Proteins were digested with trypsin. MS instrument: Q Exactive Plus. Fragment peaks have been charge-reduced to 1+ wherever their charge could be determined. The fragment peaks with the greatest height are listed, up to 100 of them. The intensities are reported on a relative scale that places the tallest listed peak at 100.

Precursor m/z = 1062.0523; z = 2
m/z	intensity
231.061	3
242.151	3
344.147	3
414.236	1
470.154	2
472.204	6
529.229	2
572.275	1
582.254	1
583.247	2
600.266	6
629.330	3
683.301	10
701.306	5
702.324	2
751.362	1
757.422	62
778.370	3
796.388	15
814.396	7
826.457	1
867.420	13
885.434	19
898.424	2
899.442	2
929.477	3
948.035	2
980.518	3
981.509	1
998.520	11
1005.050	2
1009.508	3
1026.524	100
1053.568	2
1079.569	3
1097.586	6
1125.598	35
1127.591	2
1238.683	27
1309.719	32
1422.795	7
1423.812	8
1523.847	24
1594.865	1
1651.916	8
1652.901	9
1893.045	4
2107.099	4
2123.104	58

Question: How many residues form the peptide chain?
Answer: The peptide has 20 residues.

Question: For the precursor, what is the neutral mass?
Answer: 2122.090 Da = 2 × (m/z − 1.00728).

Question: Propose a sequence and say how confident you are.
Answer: N[+0.9840]DLQGATLAIVPGDPERVEK 99%

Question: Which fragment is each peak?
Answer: 757.422 y6, 929.477 y8, 1026.524 y9, 1125.598 y10, 1238.683 y11, 1309.719 y12, 1422.795 y13, 1523.847 y14, 1594.865 y15, 1651.916 y16, 826.457 y16++, 1893.045 y18, 231.061 b2, 344.147 b3, 472.204 b4, 529.229 b5, 600.266 b6, 701.306 b7, 814.396 b8, 885.434 b9, 998.520 b10, 1097.586 b11, 1009.508 y9-NH3, 582.254 b6-H2O, 683.301 b7-H2O, 796.388 b8-H2O, 867.420 b9-H2O, 980.518 b10-H2O, 1079.569 b11-H2O, 2123.104 parent, 242.151 internal LQ

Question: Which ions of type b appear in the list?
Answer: b2, b3, b4, b5, b6, b7, b8, b9, b10 and b11.

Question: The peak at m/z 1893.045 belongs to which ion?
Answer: That's y18 at m/z 1893.045, in other words the last 18 residues (LQGATLAIVPGDPERVEK), charge 1+.